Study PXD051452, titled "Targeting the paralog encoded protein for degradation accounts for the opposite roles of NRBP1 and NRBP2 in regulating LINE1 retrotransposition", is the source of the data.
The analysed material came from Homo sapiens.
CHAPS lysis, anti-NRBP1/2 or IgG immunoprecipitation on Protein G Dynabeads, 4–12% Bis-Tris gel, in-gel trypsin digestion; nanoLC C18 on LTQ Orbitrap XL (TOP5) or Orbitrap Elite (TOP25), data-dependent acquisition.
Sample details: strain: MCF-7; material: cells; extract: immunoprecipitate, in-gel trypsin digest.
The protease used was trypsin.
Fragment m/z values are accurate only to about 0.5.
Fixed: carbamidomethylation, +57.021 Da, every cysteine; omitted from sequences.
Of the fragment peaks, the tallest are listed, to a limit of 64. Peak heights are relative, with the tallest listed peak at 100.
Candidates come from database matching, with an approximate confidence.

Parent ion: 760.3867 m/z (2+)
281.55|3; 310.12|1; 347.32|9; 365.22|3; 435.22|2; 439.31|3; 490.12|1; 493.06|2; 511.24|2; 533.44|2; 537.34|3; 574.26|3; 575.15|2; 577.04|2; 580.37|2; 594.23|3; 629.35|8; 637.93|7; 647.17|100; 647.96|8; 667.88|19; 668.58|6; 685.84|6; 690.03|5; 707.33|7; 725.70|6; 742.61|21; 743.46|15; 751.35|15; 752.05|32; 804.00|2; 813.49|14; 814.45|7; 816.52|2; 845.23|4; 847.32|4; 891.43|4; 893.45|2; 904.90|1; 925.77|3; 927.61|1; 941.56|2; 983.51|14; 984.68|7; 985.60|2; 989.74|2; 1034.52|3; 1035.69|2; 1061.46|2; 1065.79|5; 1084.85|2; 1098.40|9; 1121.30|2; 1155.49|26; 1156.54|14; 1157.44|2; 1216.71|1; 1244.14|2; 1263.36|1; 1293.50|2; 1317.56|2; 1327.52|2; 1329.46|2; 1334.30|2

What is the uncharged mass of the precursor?
1518.759 Da, calculated as (m/z − 1.00728) × 2.

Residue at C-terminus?
Arginine, symbol R.

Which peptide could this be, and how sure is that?
NLHGDGIALW(+3.99)YTR
Conf.: 90%

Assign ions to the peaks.
347.32	b3-18
365.22	b3
439.31	y3
537.34	b5
594.23	b6
629.35	y4
647.17	y11(2+)
707.33	b7
742.61	y5
751.35	precursor-18(2+)
813.49	y6
814.45	y6 13C
891.43	b9
983.51	y8
984.68	y8 13C
1098.40	y9
1155.49	y10
1156.54	y10 13C

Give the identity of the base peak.
The peak at m/z 647.17 is y11(2+): the last 11 residues (HGDGIALWYTR), charge 2+.